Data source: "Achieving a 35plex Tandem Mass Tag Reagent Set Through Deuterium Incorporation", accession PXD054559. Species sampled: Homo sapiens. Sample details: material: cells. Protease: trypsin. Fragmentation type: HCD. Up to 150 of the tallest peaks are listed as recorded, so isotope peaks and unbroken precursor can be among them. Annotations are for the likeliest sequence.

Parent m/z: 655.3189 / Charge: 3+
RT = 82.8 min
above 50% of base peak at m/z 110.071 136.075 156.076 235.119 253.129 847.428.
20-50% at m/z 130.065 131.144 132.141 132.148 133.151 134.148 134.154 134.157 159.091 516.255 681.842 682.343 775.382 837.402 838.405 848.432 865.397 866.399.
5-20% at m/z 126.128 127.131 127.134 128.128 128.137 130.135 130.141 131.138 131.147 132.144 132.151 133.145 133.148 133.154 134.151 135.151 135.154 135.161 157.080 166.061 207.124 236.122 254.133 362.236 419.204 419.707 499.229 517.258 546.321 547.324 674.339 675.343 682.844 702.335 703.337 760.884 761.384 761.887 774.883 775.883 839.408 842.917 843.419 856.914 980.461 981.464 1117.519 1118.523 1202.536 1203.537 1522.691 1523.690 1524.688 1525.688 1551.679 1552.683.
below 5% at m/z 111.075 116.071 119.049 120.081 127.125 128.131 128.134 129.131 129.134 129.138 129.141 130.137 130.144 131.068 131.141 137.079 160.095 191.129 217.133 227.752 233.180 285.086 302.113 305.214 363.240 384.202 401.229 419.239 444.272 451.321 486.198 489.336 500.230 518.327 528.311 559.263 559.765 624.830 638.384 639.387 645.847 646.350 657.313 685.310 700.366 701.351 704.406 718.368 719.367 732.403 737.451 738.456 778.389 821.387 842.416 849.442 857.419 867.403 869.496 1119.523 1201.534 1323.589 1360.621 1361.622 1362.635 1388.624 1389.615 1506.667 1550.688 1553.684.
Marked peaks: imm(H) = 110.071; imm(H) 13C = 111.075; imm(F) = 120.081; reporter ion = 126.128; reporter ion = 127.125; reporter ion = 127.131; reporter ion = 127.134; reporter ion = 128.128; reporter ion = 128.131; reporter ion = 128.134; reporter ion = 128.137; reporter ion = 129.131; reporter ion = 129.134; reporter ion = 129.138; reporter ion = 129.141; reporter ion = 130.135; reporter ion = 130.137; reporter ion = 130.141; reporter ion = 130.144; reporter ion = 131.138; reporter ion = 131.141; reporter ion = 131.144; reporter ion = 131.147; reporter ion = 132.141; reporter ion = 132.144; reporter ion = 132.148; reporter ion = 132.151; reporter ion = 133.145; reporter ion = 133.148; reporter ion = 133.151; reporter ion = 133.154; reporter ion = 134.148; reporter ion = 134.151; reporter ion = 134.154; reporter ion = 134.157; reporter ion = 135.151; reporter ion = 135.154; reporter ion = 135.161; imm(Y) = 136.075; imm(Y) 13C = 137.079; y1 = 156.076; y1 13C = 157.080; imm(W) = 159.091; imm(W) 13C = 160.095; y2-H2O = 235.119; y2-H2O 13C = 236.122; y2 = 253.129; y2 13C = 254.133; int. WD = 302.113; whole tag = 305.214; b1 = 362.236; b1 13C = 363.240; int. PFR = 401.229; int. FRD = 419.204; int. PSWD = 486.198; int. DPFR = 516.255; int. DPFR 13C = 517.258; a3 = 518.327; b3-H2O = 528.311; b3 = 546.321; b3 13C = 547.324; y8^2 = 559.263; y8^2 13C = 559.765; b9^2 = 681.842; b9^2 13C = 682.343; b9^2 13C2 = 682.844; int. PFRDW = 702.335; int. PFRDW 13C = 703.337; a4 = 704.406; b4 = 732.403; b10^2 = 774.883; b5 = 847.428; b5 13C = 848.432; b5 13C2 = 849.442; int. PFRDWY = 865.397; int. PFRDWY 13C = 866.399; int. PFRDWY 13C2 = 867.403; y8 = 1117.519
Peptide matches:
1. [+304.2071]-GPSWDPFRDWYPH, probability 99%
Modifications: a TMTpro tag on the N-terminus
Chemical formula: C88[13C]7H123N21[15N]2O23
Monoisotopic mass: 1962.9338 Da
Bond coverage: 8 of 12
Protein match: Heat shock protein beta-1 (HSPB1, P04792)
Organism: Homo sapiens
Neutral mass: 1962.935 Da
Specificity: one end was not made by the enzyme
Order taken from the database: P2-S3, P6-D9